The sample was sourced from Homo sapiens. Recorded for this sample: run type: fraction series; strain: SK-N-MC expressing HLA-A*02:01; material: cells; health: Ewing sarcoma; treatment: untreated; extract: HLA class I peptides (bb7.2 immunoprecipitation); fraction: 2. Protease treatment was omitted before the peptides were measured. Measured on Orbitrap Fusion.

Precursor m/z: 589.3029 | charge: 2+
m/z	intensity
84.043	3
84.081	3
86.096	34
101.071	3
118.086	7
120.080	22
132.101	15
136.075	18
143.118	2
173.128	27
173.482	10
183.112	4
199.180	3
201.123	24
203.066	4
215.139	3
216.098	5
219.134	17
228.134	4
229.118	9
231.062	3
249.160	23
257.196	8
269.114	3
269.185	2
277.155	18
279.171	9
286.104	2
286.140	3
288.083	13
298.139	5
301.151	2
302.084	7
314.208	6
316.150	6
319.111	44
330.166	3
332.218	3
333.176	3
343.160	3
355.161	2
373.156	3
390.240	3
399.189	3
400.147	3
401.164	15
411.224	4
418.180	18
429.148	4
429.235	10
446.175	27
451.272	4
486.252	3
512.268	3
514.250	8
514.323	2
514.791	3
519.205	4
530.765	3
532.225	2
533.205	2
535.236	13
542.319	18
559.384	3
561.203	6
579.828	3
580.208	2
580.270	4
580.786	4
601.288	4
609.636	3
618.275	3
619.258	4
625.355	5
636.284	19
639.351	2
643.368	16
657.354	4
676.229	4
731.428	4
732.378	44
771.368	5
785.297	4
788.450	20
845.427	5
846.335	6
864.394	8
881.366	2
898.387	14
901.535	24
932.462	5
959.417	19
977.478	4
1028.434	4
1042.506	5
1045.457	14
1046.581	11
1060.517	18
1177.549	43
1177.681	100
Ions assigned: 118.086: y1 | 333.176: y3 | 535.236: y5 | 636.284: y6 | 864.394: y8 | 977.478: y9 | 201.123: b2 | 314.208: b3 | 429.235: b4 | 542.319: b5 | 643.368: b6 | 845.427: b8 | 932.462: b9 | 1060.517: b10 | 228.134: y2-H2O | 229.118: y2-NH3 | 316.150: y3-NH3 | 618.275: y6-H2O | 619.258: y6-NH3 | 183.112: b2-H2O | 411.224: b4-H2O | 625.355: b6-H2O | 1042.506: b10-H2O | 173.128: a2 | 514.323: a5 | 580.786: precursor-NH3++ | 330.166: internal DLT | 84.043: immonium Q-NH3 | 86.096: immonium L/I | 101.071: immonium Q
Leading candidate: SLIDLTSDSQV (near certain)
Mass error: +3.3 ppm
Matched intensity: 28%
Cleavages seen: 8 of 10
Taxon: Homo sapiens
Residues whose order the peaks leave open: S1-L2, S7-D8
Likely interfering peptide: YLIGGDVKSLL [z=2] - 132.101: y1 | 277.155: b2 | 332.218: y3 | 390.240: b3 | 559.384: y5 | 731.428: y7 | 788.450: y8 | 901.535: y9